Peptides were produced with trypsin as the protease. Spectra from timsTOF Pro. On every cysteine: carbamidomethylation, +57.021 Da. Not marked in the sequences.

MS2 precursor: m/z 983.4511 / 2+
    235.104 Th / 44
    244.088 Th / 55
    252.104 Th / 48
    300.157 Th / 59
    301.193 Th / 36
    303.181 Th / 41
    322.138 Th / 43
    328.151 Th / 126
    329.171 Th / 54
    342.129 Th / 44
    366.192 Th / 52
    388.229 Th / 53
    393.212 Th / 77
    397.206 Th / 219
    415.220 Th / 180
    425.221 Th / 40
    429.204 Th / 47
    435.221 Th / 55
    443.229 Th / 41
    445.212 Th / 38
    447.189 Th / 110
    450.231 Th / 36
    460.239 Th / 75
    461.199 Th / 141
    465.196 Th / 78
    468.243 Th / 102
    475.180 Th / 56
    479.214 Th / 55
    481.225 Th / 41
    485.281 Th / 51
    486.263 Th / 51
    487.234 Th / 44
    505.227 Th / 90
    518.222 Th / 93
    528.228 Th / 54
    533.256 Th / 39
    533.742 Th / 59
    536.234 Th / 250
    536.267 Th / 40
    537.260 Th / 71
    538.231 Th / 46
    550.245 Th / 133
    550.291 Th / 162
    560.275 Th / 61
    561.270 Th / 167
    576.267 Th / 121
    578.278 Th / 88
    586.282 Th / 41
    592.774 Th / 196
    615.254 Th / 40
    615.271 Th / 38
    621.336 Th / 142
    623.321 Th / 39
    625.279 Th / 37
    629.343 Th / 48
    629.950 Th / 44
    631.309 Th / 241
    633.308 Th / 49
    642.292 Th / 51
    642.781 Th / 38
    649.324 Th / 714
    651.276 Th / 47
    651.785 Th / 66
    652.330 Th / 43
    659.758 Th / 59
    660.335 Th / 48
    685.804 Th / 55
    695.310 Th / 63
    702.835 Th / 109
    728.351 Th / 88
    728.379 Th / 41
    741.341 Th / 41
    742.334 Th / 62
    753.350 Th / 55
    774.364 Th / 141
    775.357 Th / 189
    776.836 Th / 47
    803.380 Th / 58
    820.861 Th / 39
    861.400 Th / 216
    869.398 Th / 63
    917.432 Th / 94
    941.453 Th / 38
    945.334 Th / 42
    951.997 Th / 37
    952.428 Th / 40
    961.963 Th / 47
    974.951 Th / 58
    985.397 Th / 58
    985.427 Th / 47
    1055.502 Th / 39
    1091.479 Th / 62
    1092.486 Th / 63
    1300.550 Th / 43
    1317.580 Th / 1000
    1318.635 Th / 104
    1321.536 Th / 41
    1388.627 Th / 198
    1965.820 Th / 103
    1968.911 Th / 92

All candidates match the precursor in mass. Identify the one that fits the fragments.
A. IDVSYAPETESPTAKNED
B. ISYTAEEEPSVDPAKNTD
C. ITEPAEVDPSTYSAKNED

A. Ion types: b and y; matched: 11 for A, 1 for B and 2 for C.

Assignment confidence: confident
What each peak is:
322.14 → int SYA
328.15 → int PET
397.21 → b4-18
415.22 → b4
443.23 → int AKNE
465.20 → int DVSY
505.23 → y4
550.29 → a5
560.28 → b5-18
576.27 → y5
578.28 → b5
631.31 → b6-18
649.32 → b6
685.80 → y13-18(2+)
728.35 → b7-18
774.36 → y7
861.40 → y8
869.40 → y16(2+)
974.95 → p-17(2+)
1091.48 → y10
1092.49 → y10 13C
1300.55 → y12-17
1317.58 → y12
1388.63 → y13